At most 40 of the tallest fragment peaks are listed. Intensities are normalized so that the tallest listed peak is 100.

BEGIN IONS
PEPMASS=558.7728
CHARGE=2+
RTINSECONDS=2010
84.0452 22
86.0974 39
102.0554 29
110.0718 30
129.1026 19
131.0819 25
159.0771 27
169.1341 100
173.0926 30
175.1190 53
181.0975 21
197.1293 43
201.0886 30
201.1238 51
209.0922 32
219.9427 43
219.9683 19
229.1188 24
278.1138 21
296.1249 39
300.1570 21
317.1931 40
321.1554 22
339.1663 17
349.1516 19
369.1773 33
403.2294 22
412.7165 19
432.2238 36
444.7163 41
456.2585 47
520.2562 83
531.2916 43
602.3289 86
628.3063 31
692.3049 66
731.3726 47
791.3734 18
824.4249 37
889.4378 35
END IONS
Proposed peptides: {"VEPVGDPTM[+15.9949]R": "95%"}
PTMs: oxidation on M9
Theoretical neutral mass: 1115.5281 Da
Error: +2.6 ppm
Explained intensity: 38%
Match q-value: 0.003
Peak identities:
y4: 520.2562
y6: 692.3049
y1: 175.1190
a2: 201.1238
y4-64: 456.2585
y8(2+): 444.7163
y8-64: 824.4249
internal PVGD: 369.1773
y6-64: 628.3063
imm. E: 102.0554
b2: 229.1188
imm. E-18: 84.0452
y8-64(2+): 412.7165
y7: 791.3734
Another precursor seems to contribute: EPSAEAVDAAR (2+, m/z 558.27): y3 317.1931, y4 432.2238, y5 531.2916, y6 602.3289, y7 731.3726, y9 889.4378

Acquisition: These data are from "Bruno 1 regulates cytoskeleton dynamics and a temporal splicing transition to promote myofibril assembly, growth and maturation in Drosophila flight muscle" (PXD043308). Source species: Drosophila melanogaster. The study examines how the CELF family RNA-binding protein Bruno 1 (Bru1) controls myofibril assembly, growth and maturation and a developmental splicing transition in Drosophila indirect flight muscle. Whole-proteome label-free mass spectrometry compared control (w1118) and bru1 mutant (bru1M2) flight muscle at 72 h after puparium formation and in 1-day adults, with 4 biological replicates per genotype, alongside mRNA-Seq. Sample conditions: material: flight muscle. Enzymatic digestion was performed using trypsin. The measurements used Q Exactive HF as the mass spectrometer and HCD for fragmentation.